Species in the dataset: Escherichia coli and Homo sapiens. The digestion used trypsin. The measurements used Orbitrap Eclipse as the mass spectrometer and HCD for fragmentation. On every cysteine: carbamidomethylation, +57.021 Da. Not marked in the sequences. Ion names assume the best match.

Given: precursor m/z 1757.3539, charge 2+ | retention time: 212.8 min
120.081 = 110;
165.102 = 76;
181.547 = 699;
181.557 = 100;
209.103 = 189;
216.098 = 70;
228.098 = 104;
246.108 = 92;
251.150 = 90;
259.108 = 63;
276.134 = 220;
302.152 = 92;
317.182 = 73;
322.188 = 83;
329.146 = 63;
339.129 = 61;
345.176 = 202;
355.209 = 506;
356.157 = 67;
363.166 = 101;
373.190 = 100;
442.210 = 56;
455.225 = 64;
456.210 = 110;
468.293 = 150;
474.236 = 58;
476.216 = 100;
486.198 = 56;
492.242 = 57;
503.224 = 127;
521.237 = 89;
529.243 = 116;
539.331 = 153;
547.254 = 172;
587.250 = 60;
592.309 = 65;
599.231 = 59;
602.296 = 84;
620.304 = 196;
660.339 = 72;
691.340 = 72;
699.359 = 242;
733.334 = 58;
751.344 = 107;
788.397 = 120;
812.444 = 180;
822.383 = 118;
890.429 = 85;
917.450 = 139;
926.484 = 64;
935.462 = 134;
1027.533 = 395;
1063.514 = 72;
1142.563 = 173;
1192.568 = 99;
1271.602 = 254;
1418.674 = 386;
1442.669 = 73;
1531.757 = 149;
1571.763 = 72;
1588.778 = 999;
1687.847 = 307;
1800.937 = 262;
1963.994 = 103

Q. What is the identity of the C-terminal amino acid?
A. Lysine, i.e. K.

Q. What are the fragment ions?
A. 120.081 -> immonium F | 209.103 -> internal-HA | 216.098 -> internal-QS | 228.098 -> internal-SSA-H2O | 246.108 -> internal-SSA | 251.150 -> internal-IH | 259.108 -> b2-NH3 | 276.134 -> b2 | 302.152 -> internal-AVM | 322.188 -> internal-AIH | 329.146 -> internal-QEA | 345.176 -> internal-SSAV | 355.209 -> y3 | 363.166 -> b3 | 373.190 -> internal-AVMA | 468.293 -> y4 | 503.224 -> b5-H2O | 521.237 -> b5 | 539.331 -> y5 | 592.309 -> a6 | 602.296 -> b6-H2O | 620.304 -> b6 | 699.359 -> y6 | 733.334 -> b7-H2O | 751.344 -> b7 | 812.444 -> y7 | 822.383 -> b8 | 917.450 -> b9-H2O | 926.484 -> y8 | 935.462 -> b9 | 1027.533 -> y9 | 1142.563 -> y10 | 1192.568 -> b11 | 1271.602 -> y11 | 1418.674 -> y12 | 1531.757 -> y13 | 1571.763 -> y14-NH3 | 1588.778 -> y14 | 1687.847 -> y15 | 1800.937 -> y16 | 1963.994 -> y17

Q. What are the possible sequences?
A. FQSSAVMALQEASEAYLVGLFEDTNLCAIHAK
Reliability: 99%

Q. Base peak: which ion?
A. That's y14 at m/z 1588.778, in other words the last 14 residues (GLFEDTNLCAIHAK), charge 1+.

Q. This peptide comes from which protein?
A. Histone H3.2 (H3C15, Q71DI3, Homo sapiens), residues 85 to 116.

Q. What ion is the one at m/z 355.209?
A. m/z: 355.209 | Ion: y3 | Description: the last 3 residues (HAK), charge 1+